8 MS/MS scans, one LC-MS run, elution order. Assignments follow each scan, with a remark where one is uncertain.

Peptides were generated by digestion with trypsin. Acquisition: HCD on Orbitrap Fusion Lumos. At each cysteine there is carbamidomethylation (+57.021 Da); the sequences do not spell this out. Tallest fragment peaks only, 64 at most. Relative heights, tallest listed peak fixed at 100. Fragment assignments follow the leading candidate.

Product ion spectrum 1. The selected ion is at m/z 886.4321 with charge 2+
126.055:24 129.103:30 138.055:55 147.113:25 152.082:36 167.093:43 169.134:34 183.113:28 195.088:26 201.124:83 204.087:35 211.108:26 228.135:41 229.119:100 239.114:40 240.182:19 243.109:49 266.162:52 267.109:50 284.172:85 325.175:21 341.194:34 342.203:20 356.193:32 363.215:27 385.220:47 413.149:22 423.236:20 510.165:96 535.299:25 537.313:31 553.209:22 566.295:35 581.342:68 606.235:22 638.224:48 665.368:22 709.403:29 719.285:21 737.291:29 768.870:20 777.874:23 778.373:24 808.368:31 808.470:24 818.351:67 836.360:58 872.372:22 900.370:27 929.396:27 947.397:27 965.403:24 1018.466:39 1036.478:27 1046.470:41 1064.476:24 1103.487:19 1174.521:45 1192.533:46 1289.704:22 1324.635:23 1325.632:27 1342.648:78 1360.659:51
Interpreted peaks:
mz,ion
147.113,y1 +K
284.172,y2 +H
385.220,y3 +T
581.342,y5 +PV
709.403,y7 +GA
808.470,y8 +V
229.119,b2 +EV
342.203,b3 +I
129.103,y1-H2O
266.162,y2-H2O
211.108,b2-H2O
566.295,b5-H2O
665.368,b6-H2O
201.124,a2
228.135,int. VGA
356.193,int. INQ
Peptide call: EVINQVVEVGAPVTHK + an iron(III) ion in place of three protons (+52.911 Da) (site open)
Conf.: probable
Could also be: none close
Observed mass: 1770.850 Da

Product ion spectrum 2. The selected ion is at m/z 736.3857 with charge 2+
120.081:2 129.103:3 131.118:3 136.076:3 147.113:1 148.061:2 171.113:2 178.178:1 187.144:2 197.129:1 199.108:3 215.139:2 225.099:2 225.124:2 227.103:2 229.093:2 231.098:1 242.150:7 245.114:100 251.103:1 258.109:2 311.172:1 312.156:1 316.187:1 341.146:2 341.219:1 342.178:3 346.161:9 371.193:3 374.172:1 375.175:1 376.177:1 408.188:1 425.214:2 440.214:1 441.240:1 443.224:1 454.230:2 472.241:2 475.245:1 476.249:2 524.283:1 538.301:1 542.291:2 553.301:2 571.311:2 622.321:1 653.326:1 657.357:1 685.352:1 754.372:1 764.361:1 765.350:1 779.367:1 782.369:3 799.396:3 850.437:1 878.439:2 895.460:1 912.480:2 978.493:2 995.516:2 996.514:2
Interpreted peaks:
mz,ion
148.061,y1 +E
245.114,y2 +P
346.161,y3 +T
242.150,b2 +LQ
371.193,b3 +E
472.241,b4 +T
571.311,b5 +V
685.352,b6 +N
799.396,b7 +N
912.480,b8 +L
227.103,y2-H2O
441.240,y4-H2O
225.124,b2-NH3
454.230,b4-H2O
553.301,b5-H2O
782.369,b7-NH3
895.460,b8-NH3
995.516,b9-H2O
657.357,a6
171.113,int. TP-CO
187.144,int. LT-CO
197.129,int. LT-H2O
199.108,int. TP
215.139,int. LT
229.093,int. NN
231.098,int. ET
258.109,int. QE
316.187,int. TLT
342.178,int. NNL
443.224,int. NNLT
996.514,b9-H2O M+1
Peptide call: LQETVNNLTLTPE
Conf.: confident
Could also be: none close
Theoretical neutral mass: 1470.7566 Da; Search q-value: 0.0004; Observed mass: 1470.757 Da

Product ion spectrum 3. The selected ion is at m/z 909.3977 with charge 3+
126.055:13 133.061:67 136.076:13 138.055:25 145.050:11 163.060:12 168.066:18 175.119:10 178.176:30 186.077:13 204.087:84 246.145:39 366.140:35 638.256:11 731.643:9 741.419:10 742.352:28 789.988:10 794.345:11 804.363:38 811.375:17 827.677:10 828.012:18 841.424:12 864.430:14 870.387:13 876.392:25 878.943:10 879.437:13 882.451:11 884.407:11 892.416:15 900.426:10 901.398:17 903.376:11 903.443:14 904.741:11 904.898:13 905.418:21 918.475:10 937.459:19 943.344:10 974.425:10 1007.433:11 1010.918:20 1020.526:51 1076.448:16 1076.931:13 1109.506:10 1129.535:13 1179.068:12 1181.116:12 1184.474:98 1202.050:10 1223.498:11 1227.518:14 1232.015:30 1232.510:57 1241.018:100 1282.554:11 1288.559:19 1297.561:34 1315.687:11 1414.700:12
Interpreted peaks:
mz,ion
133.061,y1 +N
246.145,y2 +I
892.416,y16²⁺
943.344,b8
903.376,b16²⁺
1010.918,b18²⁺ +SQ
1076.448,b19²⁺ +M
1184.474,b21²⁺ +TD
1241.018,b22²⁺ +L
1297.561,b23²⁺ +I
1232.015,b22-H2O²⁺
1232.510,b22-NH3²⁺
1288.559,b23-H2O²⁺
136.076,Imm-Y
Peptide call: GTNDYYNDPNGNHLTESQMTDLIN
Conf.: probable
Could also be: none close
Theoretical neutral mass: 2725.1562 Da; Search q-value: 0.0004; Observed mass: 2725.171 Da

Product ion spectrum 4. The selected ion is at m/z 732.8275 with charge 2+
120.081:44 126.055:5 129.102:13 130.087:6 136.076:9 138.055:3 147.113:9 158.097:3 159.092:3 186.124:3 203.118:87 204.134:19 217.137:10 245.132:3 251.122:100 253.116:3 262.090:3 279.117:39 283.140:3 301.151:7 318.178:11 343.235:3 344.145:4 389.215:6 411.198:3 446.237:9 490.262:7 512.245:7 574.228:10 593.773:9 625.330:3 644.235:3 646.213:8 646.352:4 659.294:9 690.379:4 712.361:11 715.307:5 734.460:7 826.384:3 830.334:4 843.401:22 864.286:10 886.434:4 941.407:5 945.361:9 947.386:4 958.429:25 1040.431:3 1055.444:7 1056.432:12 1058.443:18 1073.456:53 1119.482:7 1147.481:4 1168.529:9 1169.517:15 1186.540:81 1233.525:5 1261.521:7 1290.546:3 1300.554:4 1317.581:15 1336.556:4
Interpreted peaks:
mz,ion
147.113,y1 +K
204.134,y2 +G
318.178,y3 +N
389.215,y4 +A
490.262,y5 +T
690.379,y7 +SI
958.429,y9 +D[Cation:Na]M
1073.456,y10 +D
1186.540,y11 +L
593.773,y11²⁺
1317.581,y12 +M
659.294,y12²⁺
279.117,b2 +FM
644.235,b5 +LDD[Cation:Na]
1147.481,b10
1261.521,b11 +N
129.102,y1-H2O
130.087,y1-NH3
186.124,y2-H2O
301.151,y3-NH3
941.407,y9-NH3
1055.444,y10-H2O
1056.432,y10-NH3
1168.529,y11-H2O
1169.517,y11-NH3
251.122,a2
1119.482,a10
1233.525,a11
217.137,int. ML-CO
245.132,int. ML
120.081,Imm-F
Peptide call: FMLDDMSITANGK + a sodium ion in place of a proton (+21.982 Da) (site open)
Conf.: probable
Could also be: none close
Observed mass: 1463.640 Da

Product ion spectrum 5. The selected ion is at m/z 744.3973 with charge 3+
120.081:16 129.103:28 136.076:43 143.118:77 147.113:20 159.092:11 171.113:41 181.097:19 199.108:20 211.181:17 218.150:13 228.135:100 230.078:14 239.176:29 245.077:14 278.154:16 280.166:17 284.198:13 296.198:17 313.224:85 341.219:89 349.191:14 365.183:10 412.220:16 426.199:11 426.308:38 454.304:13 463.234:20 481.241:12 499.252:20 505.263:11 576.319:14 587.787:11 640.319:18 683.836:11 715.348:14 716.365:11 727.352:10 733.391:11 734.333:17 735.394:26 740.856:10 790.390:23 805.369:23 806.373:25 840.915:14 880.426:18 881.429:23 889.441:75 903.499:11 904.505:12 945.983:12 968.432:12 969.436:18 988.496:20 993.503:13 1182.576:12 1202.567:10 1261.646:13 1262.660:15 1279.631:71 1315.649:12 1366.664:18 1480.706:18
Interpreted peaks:
mz,ion
147.113,y1 +K
278.154,y2 +M
349.191,y3 +A
463.234,y4 +N
576.319,y5 +L
988.496,y9
1182.576,y11 +GH
1279.631,y12 +P
640.319,y12²⁺
1366.664,y13 +S
683.836,y13²⁺
1480.706,y14 +N
740.856,y14²⁺
790.390,y15²⁺ +V
840.915,y16²⁺ +T
889.441,y17²⁺ +P
945.983,y18²⁺ +I
171.113,b2 +GI
228.135,b3 +G
341.219,b4 +L
454.304,b5 +I
129.103,y1-H2O
143.118,a2
313.224,a4
426.308,a5
181.097,int. PT-H2O
199.108,int. PT
284.198,int. IGL
412.220,int. PTVN
499.252,int. PTVNS
Peptide call: GIGLIPTVNSPGHMD[Dehydrated]AILNAMK
Conf.: probable
Could also be: none close
Theoretical neutral mass: 2230.1602 Da; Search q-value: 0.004; Observed mass: 2230.170 Da

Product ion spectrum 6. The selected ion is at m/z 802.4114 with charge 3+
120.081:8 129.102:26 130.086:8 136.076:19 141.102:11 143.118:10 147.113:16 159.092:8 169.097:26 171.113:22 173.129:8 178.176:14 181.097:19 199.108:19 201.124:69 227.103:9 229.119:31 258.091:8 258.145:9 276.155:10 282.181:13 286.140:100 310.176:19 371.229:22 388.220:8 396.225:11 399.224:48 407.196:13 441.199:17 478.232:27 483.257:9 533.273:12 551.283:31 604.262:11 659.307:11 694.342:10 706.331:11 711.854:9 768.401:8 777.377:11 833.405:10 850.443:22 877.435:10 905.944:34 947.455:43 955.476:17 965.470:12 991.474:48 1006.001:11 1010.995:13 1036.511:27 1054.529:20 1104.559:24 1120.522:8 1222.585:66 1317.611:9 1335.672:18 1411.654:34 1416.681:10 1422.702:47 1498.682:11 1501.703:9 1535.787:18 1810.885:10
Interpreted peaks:
mz,ion
147.113,y1 +K
276.155,y2 +E
407.196,y3 +M
478.232,y4 +A
1120.522,y10
1411.654,y13 +PGH
706.331,y13²⁺
1498.682,y14 +S
947.455,y18²⁺
229.119,b2 +DI
286.140,b3 +G
399.224,b4 +L
129.102,y1-H2O
130.086,y1-NH3
1810.885,b18-H2O
201.124,a2
258.145,a3
371.229,a4
282.181,int. IPA
396.225,int. PAIN
483.257,int. PAINS
Peptide call: DIGLIPAINSPGHMD[Dehydrated]AMLVAMEK
Conf.: likely
Could also be: none close
Observed mass: 2404.212 Da

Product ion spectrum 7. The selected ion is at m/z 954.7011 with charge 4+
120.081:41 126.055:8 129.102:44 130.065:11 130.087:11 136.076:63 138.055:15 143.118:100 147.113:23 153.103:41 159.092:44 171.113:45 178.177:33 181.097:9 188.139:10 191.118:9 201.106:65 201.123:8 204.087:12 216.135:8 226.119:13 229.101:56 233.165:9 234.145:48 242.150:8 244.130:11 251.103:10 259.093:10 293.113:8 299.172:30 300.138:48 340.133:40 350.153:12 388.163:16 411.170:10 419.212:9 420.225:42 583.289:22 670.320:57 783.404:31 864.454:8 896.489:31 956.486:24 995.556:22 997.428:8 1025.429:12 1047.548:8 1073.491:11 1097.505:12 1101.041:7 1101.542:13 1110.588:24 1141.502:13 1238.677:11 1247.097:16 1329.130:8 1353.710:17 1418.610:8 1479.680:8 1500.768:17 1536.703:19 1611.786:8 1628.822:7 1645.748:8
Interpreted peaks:
mz,ion
147.113,y1 +K
234.145,y2 +S
420.225,y3 +W
583.289,y4 +Y
670.320,y5 +S
783.404,y6 +I
896.489,y7 +L
995.556,y8 +V
1110.588,y9 +D
1238.677,y10 +K
1353.710,y11 +D
1500.768,y12 +F
1628.822,y13 +Q
864.454,y14²⁺ +V
1101.041,y18²⁺
1247.097,y20²⁺ +YE
1073.491,y26³⁺
171.113,b2 +GL
299.172,b3 +Q
129.102,y1-H2O
130.087,y1-NH3
216.135,y2-H2O
153.103,b2-H2O
143.118,a2
201.106,int. PM-CO
201.123,int. IS
226.119,int. QP
229.101,int. PM
242.150,int. LQ
244.130,int. DK
251.103,int. SY
293.113,int. YE
300.138,int. PMA
350.153,int. YW
120.081,Imm-F
136.076,Imm-Y
159.092,Imm-W
1101.542,y18²⁺ M+1
Peptide call: GLQPMAFND[Dehydrated]GFYYEDKDDVQFDKDVLISYWSK
Conf.: likely
Could also be: none close
Observed mass: 3814.775 Da

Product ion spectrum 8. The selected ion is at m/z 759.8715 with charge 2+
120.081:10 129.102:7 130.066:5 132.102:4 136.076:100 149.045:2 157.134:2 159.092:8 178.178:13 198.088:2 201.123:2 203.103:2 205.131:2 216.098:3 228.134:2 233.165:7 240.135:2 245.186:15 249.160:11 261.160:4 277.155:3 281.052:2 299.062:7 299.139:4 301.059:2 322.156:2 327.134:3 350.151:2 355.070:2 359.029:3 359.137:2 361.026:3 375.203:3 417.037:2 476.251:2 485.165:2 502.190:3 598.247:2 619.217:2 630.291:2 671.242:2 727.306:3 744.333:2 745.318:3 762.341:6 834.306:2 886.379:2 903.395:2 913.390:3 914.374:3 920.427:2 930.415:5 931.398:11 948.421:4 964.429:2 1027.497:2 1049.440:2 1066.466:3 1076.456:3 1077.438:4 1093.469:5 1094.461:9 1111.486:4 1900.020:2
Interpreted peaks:
mz,ion
132.102,y1 +L
245.186,y2 +I
261.160,b2 +FL
375.203,b3 +N
476.251,b4 +T
762.341,b7 +NGD
948.421,b8 +W
1111.486,b9 +Y
630.291,b6-NH3
744.333,b7-H2O
745.318,b7-NH3
930.415,b8-H2O
931.398,b8-NH3
1093.469,b9-H2O
1094.461,b9-NH3
233.165,a2
920.427,a8
198.088,int. NT-H2O
216.098,int. NT
228.134,int. LN
249.160,int. YI-CO
277.155,int. YI
299.139,int. YY-CO
322.156,int. WY-CO
327.134,int. YY
350.151,int. WY
359.137,int. GDW
120.081,Imm-F
136.076,Imm-Y
159.092,Imm-W
Peptide call: FLNTNGDWYYIL
Conf.: confident
Could also be: none close
Theoretical neutral mass: 1517.7191 Da; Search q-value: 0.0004; Observed mass: 1517.728 Da